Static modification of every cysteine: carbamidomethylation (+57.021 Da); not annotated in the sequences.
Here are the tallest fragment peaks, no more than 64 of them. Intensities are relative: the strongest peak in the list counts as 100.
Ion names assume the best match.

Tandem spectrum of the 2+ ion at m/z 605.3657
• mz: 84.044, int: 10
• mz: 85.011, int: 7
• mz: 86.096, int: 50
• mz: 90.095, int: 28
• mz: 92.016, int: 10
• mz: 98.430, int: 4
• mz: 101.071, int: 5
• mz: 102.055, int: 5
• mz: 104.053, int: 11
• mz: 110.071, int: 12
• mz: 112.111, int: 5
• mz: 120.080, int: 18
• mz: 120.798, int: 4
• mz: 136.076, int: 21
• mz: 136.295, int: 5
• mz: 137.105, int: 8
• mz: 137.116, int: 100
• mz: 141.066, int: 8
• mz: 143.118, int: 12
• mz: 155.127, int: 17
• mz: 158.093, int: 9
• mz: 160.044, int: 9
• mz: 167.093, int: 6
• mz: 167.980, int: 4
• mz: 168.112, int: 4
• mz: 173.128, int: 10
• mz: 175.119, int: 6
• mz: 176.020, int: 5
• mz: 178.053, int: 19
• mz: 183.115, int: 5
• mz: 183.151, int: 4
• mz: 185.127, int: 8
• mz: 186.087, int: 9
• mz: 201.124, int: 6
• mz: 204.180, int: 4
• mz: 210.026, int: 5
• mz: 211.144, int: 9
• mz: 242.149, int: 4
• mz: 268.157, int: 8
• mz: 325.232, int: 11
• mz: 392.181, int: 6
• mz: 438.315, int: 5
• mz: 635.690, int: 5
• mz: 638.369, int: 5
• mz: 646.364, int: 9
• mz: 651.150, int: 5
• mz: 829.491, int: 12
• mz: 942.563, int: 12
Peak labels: 155.13 [y1]; 325.23 [y3]; 438.32 [y4]; 829.49 [y7]; 268.16 [b2]; 137.12 [y1-H2O]; 392.18 [int(LDY)]; 86.10 [L/I immonium]; 104.05 [M immonium]; 136.08 [Y immonium]
ID: MK[+8.0142]LDYILGLK[+8.0142] (moderate, 80%); other (very weak, 20%)
Observed mass: 1208.717 Da

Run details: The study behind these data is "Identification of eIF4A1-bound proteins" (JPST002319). The analysed material came from Homo sapiens. The study identifies proteins bound to the translation initiation factor eIF4A1 in HEK293 cells. Lysates from unlabelled naive cells and heavy-labelled cells expressing SBP-tagged eIF4A1 were subjected to streptavidin pulldown and pooled for a single SILAC LC-MS/MS analysis. Recorded for this sample: strain: HEK293; material: cells; extract: streptavidin pulldown; silac mix: light naive cells vs heavy SBP-tagged eIF4A1-expressing cells. Proteins were proteolysed with trypsin. What were the spectra measured on? Q Exactive.